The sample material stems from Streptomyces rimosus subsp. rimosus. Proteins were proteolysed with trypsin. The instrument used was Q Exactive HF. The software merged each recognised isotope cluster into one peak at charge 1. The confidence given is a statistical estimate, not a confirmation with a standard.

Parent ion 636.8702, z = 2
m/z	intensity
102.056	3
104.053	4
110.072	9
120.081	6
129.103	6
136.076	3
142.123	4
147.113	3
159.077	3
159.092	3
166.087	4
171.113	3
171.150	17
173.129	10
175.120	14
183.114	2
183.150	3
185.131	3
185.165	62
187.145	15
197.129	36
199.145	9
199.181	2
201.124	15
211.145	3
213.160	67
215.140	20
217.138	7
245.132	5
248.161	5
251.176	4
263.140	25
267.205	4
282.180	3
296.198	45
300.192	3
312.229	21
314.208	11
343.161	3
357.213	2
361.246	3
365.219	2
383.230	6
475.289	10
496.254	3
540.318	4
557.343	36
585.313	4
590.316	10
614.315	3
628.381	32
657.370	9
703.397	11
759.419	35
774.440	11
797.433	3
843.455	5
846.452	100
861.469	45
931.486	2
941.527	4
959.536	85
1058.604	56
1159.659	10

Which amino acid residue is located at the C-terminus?
Arginine, written R.

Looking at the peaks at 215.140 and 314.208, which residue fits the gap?
Observed difference: 99.068. Matching residue: valine (V). Residue mass: 99.068.

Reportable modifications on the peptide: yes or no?
No reportable modification.

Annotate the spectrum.
175.120 = y1 +R, 557.343 = y5, 628.381 = y6 +A, 759.419 = y7 +M, 846.452 = y8 +S, 959.536 = y9 +L, 1058.604 = y10 +V, 1159.659 = y11 +T, 215.140 = b2 +IT, 314.208 = b3 +V, 540.318 = y5-NH3, 941.527 = y9-H2O, 197.129 = b2-H2O, 296.198 = b3-H2O, 187.145 = a2, 173.129 = int. TV-CO, 183.114 = int. TV-H2O, 185.131 = int. IA, 185.165 = int. VL-CO, 201.124 = int. TV, 213.160 = int. VL, 282.180 = int. VLS-H2O, 300.192 = int. VLS, 383.230 = int. APTI, 104.053 = imm M

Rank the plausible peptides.
1) ITVLSMAPTIAR (prob. 99%)

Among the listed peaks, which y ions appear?
y1, y5, y6, y7, y8, y9, y10 and y11.

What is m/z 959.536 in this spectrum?
You are looking at y9 at m/z 959.536, which corresponds to the last 9 residues (LSMAPTIAR), charge 1+.

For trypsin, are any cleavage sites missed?
None present.

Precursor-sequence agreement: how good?
The expected m/z is 636.8708, making the error -1.0 ppm.